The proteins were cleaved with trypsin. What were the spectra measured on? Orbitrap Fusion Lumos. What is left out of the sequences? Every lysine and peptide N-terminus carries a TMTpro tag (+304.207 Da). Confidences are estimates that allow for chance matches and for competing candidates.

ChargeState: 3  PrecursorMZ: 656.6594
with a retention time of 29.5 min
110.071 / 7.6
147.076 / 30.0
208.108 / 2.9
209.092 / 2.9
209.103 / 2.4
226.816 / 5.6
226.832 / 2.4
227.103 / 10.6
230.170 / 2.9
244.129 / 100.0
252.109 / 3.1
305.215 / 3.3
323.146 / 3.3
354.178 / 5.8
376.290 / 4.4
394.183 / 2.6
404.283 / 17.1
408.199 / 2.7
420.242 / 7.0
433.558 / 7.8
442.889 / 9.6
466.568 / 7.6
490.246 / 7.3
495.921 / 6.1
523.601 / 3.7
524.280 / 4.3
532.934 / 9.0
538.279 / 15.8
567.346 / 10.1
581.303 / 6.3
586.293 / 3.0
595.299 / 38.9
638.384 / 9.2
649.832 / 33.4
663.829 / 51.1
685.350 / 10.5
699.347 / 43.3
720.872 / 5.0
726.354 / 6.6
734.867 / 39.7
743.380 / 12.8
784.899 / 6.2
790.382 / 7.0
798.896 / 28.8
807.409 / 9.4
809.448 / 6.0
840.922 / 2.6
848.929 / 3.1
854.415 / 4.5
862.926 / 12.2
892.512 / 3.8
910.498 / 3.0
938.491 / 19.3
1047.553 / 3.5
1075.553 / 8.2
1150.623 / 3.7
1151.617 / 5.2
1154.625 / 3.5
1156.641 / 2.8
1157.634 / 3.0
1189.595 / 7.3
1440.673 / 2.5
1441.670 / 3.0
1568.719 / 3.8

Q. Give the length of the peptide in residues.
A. It contains 15 residues.

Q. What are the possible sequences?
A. VYAGNEHNHAAQQPQ 99%

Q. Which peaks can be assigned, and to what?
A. 110.07: immonium H | 147.08: y1 | 209.10: int HA | 227.10: y2-NH3 | 244.13: y2 | 252.11: int HN | 305.22: tag ion | 323.15: int NHA | 354.18: y3-H2O | 376.29: a1 | 394.18: int NHAA | 404.28: b1 | 408.20: int HAAQ | 538.28: b7++ | 567.35: b2 | 586.29: b8-H2O++ | 595.30: b8++ | 638.38: b3 | 663.83: b9++ | 699.35: b10++ | 726.35: b11-NH3++ | 734.87: b11++ | 790.38: b12-NH3++ | 798.90: b12++ | 809.45: b5 | 854.42: b13-NH3++ | 862.93: b13++ | 910.50: a6 | 938.49: b6 | 1047.55: a7 | 1075.55: b7 | 1189.60: b8

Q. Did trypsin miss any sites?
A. No, none.